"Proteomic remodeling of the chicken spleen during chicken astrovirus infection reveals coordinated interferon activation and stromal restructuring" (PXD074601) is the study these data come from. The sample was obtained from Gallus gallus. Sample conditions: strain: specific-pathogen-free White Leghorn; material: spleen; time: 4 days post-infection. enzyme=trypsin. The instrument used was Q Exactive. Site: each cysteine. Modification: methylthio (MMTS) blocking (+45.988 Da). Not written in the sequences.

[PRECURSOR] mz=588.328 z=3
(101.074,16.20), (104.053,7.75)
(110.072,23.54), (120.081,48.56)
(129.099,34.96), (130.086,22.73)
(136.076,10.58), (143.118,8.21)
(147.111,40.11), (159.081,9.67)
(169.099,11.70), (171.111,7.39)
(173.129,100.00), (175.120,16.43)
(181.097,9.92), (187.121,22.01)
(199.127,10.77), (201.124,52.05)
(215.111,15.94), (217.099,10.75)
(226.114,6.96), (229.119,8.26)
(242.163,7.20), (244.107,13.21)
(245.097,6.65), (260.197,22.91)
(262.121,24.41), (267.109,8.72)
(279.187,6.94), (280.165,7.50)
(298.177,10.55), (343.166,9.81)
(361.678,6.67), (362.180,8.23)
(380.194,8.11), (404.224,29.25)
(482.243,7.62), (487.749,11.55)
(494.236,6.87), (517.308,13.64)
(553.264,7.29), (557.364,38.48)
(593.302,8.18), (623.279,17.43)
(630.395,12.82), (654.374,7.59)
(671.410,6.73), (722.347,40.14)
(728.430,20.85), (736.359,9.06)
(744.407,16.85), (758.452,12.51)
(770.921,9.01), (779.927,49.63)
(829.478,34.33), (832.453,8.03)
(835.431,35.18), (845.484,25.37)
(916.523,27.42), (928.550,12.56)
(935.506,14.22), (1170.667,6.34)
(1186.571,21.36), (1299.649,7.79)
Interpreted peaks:
147.111: y1 +K
260.197: y2 +I
557.364: y5 +PTV
279.187: y5^2+
671.410: y6 +N
728.430: y7 +G
829.478: y8 +T
928.550: y9 +V
1170.667: y11 +EI
654.374: y12^2+ +H
832.453: y15^2+ +DQI
343.166: b3 +VDQ
593.302: b5 +IH
722.347: b6 +E
361.678: b6^2+
835.431: b7 +I
130.086: y1-NH3
280.165: internal PTV-H2O
298.177: internal PTV
362.180: internal IHE-H2O
380.194: internal IHE
494.236: internal DQIH
110.072: Imm-H
Rank 1: VDQIHEIVTGNPTVIK
Match probability: 0.99
Chemical formula: C78H131N21O25
Explained intensity: 34%
Neutral mass: 1761.962 Da
Probable co-eluting peptide: FNASQLITQR [z=2] - y1 175.120, b2 262.121, y3 404.224, y4 517.308, y5 630.395, y6 758.452, y7 845.484, y8 916.523